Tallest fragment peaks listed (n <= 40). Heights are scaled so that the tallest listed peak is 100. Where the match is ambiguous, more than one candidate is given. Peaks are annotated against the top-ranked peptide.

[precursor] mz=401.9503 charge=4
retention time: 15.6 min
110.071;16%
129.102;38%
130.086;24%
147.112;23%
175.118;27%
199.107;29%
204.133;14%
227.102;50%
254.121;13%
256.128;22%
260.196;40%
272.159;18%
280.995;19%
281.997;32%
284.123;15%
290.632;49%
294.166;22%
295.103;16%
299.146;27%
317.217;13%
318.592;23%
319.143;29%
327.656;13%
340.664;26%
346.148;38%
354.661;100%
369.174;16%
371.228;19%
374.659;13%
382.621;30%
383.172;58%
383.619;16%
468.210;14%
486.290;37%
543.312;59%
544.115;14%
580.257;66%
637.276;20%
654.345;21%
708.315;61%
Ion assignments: none
Proposed peptide: unknown

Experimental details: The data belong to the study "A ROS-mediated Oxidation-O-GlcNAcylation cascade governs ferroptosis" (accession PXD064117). In terms of species, the sample is from Homo sapiens. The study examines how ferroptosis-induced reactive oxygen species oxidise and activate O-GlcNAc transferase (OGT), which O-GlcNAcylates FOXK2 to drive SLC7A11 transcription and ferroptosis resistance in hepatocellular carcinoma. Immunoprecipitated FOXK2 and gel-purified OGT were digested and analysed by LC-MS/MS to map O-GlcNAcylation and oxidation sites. The sample: material: immunoprecipitated FOXK2 protein; extract: FOXK2 immunoprecipitation, S-Trap digest. The digest was prepared with trypsin. Spectra were acquired by HCD fragmentation; the instrument was Orbitrap Fusion Lumos.